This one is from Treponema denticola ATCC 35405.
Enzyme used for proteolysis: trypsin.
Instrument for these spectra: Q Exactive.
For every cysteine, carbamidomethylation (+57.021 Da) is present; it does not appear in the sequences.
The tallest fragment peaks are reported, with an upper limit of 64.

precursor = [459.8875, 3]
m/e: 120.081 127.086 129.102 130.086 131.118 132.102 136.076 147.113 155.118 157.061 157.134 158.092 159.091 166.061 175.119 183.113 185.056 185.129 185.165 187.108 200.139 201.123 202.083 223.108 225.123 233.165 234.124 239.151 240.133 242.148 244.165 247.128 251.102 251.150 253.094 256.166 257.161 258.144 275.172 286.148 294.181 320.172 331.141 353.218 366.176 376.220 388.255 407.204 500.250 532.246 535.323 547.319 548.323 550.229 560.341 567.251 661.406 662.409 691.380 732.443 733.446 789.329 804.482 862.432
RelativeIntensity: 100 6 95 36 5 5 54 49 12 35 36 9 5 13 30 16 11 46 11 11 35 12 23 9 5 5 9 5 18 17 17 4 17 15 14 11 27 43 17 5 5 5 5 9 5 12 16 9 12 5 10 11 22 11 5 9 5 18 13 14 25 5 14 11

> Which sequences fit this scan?
SNIHDM(+15.99)EFLQK, 99%

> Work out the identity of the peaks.
imm. F (120.081), y(1)-18 (129.102), y(1)-17 (130.086), y(1) (147.113), b(2)-17 (185.056), b(2) (202.083), y(2)-18 (257.161), y(2)-17 (258.144), y(2) (275.172), IHD internal (366.176), y(3) (388.255), y(8)-64(2+) (500.250), y(8)(2+) (532.246), y(4) (535.323), b(5)-17 (550.229), b(5) (567.251), y(7)-64 (862.432)

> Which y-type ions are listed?
y1, y2, y3, y4 and y8.